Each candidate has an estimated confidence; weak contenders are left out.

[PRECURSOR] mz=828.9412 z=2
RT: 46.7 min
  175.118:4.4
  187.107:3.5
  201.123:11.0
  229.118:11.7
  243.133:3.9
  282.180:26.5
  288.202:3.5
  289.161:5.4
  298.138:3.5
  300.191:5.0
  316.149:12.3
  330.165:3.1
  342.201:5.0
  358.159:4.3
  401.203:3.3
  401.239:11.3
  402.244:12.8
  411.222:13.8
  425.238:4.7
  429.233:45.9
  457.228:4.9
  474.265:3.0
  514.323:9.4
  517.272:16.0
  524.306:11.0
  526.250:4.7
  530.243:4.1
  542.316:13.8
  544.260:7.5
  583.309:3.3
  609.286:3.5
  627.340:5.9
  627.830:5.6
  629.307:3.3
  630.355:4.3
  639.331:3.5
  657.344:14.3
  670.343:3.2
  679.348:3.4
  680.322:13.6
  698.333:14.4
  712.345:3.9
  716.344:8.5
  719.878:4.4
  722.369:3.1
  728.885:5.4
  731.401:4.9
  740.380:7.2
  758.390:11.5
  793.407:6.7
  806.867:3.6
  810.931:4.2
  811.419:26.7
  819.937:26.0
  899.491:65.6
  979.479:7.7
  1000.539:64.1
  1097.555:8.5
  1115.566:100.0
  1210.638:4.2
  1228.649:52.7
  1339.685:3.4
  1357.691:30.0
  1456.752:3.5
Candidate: LSVELDTAPTLDLNR [99%]
Modifications: none
Theoretical neutral mass: 1655.8730 Da
Precursor mass error: -3.1 ppm
Matched intensity: 86%
Bonds covered: 12 of 14
Observed mass: 1655.868 Da
Interpreted peaks:
  175.118:4.4 y1
  187.107:3.5 internal SV
  201.123:11.0 b2
  229.118:11.7 internal VE
  243.133:3.9 internal EL
  282.180:26.5 b3-H2O
  288.202:3.5 unknown
  289.161:5.4 y2
  298.138:3.5 internal SVE-H2O
  300.191:5.0 b3
  316.149:12.3 internal SVE
  330.165:3.1 internal LDT
  342.201:5.0 internal VEL
  358.159:4.3 internal ELD
  401.203:3.3 internal LDTA
  401.239:11.3 a4
  402.244:12.8 y3
  411.222:13.8 b4-H2O
  425.238:4.7 unknown
  429.233:45.9 b4
  457.228:4.9 internal VELD
  474.265:3.0 unknown
  514.323:9.4 a5
  517.272:16.0 y4
  524.306:11.0 b5-H2O
  526.250:4.7 unknown
  530.243:4.1 unknown
  542.316:13.8 b5
  544.260:7.5 unknown
  583.309:3.3 unknown
  609.286:3.5 unknown
  627.340:5.9 unknown
  627.830:5.6 unknown
  629.307:3.3 unknown
  630.355:4.3 y5
  639.331:3.5 b6-H2O
  657.344:14.3 b6
  670.343:3.2 y12-H2O++
  679.348:3.4 y12++
  680.322:13.6 unknown
  698.333:14.4 unknown
  712.345:3.9 unknown
  716.344:8.5 unknown
  719.878:4.4 y13-H2O++
  722.369:3.1 unknown
  728.885:5.4 y13++
  731.401:4.9 y6
  740.380:7.2 b7-H2O
  758.390:11.5 b7
  793.407:6.7 unknown
  806.867:3.6 unknown
  810.931:4.2 unknown
  811.419:26.7 b8-H2O
  819.937:26.0 p-H2O++
  899.491:65.6 y8
  979.479:7.7 unknown
  1000.539:64.1 y9
  1097.555:8.5 y10-H2O
  1115.566:100.0 y10
  1210.638:4.2 y11-H2O
  1228.649:52.7 y11
  1339.685:3.4 y12-H2O
  1357.691:30.0 y12
  1456.752:3.5 y13

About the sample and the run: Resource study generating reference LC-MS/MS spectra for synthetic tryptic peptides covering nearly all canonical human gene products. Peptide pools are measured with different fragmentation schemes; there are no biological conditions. Sample conditions: run type: standard. Fragmentation: HCD. Material: synthetic peptides.